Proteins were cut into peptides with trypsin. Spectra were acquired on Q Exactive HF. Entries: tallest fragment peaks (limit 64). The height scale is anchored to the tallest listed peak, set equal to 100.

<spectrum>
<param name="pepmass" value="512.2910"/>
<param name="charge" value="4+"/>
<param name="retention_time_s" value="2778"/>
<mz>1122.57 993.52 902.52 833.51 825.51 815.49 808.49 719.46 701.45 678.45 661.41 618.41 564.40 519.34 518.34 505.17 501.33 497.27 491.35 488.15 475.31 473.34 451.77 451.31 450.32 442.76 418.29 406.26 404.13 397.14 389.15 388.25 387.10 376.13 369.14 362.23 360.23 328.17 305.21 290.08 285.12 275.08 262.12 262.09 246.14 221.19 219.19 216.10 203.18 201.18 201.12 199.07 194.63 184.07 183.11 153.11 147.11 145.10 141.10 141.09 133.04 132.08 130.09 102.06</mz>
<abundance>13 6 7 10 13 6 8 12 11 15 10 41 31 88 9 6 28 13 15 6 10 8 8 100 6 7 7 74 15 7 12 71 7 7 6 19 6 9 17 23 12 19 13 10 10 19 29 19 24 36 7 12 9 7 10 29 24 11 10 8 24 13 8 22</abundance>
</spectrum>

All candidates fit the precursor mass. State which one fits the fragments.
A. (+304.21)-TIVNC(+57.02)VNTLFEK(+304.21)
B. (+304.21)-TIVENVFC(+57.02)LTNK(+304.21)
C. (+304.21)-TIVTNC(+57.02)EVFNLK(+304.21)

Result: C, (+304.21)-TIVTNC(+57.02)EVFNLK(+304.21). Compare the matched b and y ions: 4 for A, 4 for B and 10 for C.

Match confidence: firm
Peak labels: 102.06 -> immonium E; 133.04 -> immonium C(cam); 183.11 -> int(VT-H2O); 201.12 -> int(VT); 216.10 -> int(TN); 275.08 -> int(NC(+57.02)); 290.08 -> int(C(+57.02)E); 305.21 -> cleaved tag; 376.13 -> int(TNC(+57.02)); 389.15 -> int(C(+57.02)EV); 406.26 -> b_1; 451.31 -> y_1; 491.35 -> a_2; 501.33 -> b_2-H2O; 519.34 -> b_2; 564.40 -> y_2; 618.41 -> b_3; 661.41 -> y_3-NH3; 678.45 -> y_3; 701.45 -> b_4-H2O; 719.46 -> b_4; 808.49 -> y_4-NH3; 815.49 -> b_5-H2O; 825.51 -> y_4; 993.52 -> b_6; 1122.57 -> b_7